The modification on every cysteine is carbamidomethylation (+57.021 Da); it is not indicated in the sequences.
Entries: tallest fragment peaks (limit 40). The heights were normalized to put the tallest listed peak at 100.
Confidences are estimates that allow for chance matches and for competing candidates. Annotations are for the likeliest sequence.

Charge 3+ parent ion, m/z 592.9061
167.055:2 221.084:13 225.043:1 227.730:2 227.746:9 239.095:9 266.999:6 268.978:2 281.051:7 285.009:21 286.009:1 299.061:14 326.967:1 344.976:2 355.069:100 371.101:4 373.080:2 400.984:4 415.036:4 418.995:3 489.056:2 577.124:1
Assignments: none
Top candidate: ASQEAEGCSHCPSNSR, probability 60%

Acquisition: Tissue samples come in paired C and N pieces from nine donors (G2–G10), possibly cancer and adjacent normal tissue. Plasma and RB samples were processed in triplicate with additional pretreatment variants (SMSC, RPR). Proteins were cut into peptides with trypsin. Fragmentation = HCD.